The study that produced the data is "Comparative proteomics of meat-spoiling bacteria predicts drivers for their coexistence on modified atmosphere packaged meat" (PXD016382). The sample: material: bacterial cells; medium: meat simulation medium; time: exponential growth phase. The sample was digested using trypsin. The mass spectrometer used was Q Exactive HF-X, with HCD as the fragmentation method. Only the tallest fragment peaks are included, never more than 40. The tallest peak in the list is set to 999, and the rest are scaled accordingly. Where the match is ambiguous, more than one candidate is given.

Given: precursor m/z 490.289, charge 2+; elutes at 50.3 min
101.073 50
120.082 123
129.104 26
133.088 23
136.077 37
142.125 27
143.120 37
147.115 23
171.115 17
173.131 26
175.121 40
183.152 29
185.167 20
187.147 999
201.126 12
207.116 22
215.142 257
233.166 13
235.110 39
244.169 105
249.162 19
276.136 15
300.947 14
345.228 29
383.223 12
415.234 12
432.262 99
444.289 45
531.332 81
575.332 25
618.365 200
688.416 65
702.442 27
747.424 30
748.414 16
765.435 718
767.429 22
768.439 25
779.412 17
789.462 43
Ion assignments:
175.121	y1 +R
345.228	y3 +GL
432.262	y4 +S
531.332	y5 +V
618.365	y6 +S
765.435	y7 +F
383.223	y7 2+
215.142	b2 +TI
415.234	y4-NH3
747.424	y7-H2O
748.414	y7-NH3
187.147	a2
143.120	int. GL-CO
171.115	int. GL
207.116	int. FS-CO
235.110	int. FS
120.082	immonium F
Candidate peptides:
- TIFSVSGLR	0.99
Modifications: none
Theoretical neutral mass: 978.5498 Da
Matched intensity: 79%
Protein: GTP cyclohydrolase 1 type 2 homolog (RAK27_04765, A0AAW9JWE0)
Residues: 266-274
Organism: Carnobacterium maltaromaticum
Observed mass: 978.563 Da